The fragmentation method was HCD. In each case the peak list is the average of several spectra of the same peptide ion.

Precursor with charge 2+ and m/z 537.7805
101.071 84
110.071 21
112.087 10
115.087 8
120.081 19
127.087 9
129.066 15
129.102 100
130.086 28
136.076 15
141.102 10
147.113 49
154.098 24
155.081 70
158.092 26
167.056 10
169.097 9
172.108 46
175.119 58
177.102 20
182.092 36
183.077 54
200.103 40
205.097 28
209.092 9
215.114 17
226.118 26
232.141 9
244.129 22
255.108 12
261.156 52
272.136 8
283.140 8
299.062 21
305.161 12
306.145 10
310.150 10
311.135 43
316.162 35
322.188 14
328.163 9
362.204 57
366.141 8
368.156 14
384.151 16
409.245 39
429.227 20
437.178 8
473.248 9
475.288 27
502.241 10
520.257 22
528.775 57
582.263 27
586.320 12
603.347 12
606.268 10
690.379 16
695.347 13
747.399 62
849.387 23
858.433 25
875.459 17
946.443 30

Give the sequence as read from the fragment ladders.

Neutral precursor mass: 1073.546 Da, from m/z 537.7805 at charge 2+.

y ions in order from the C-terminus, measured from water plus a proton (19.018):
y1 147.113: +128.095 = K
y2 261.156: +114.043 = N
y3 362.204: +101.048 = T
y4 475.288: +113.084 = L/I
y5 603.347: +128.059 = Q
y6 690.379: +87.032 = S
y7 747.399: +57.020 = G
y8 875.459: +128.060 = Q
MH+ exceeds the last y ion by 199.09, corresponding to maybe A + Q; order not shown

The b series is read from the N-terminus and starts from a proton (1.007):
b2 200.103: +199.096 = maybe A + Q; order not shown
b3 328.163: +128.060 = Q

Putting the steps together: [gap 199.096]QGSQLTNK. This is not a full sequence. Read L as L or I.

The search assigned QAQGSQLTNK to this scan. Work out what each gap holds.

QA accounts for the 199.096 gap (calc. 199.096).
Whole peptide: calculated 1073.547 Da, measured 1073.546.

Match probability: 99%
Explained peaks:
m/z 101.071: a1
m/z 129.102: y1-H2O
m/z 130.086: y1-NH3
m/z 147.113: y1
m/z 172.108: a2
m/z 182.092: b2-H2O
m/z 183.077: b2-NH3
m/z 200.103: b2
m/z 244.129: y2-NH3
m/z 261.156: y2
m/z 310.150: b3-H2O
m/z 311.135: b3-NH3
m/z 328.163: b3
m/z 362.204: y3
m/z 368.156: b4-NH3
m/z 429.227: y8-H2O^2
m/z 475.288: y4
m/z 528.775: p-H2O^2
m/z 582.263: b6-H2O
m/z 586.320: y5-NH3
m/z 603.347: y5
m/z 690.379: y6
m/z 695.347: b7-H2O
m/z 747.399: y7
m/z 858.433: y8-NH3
m/z 875.459: y8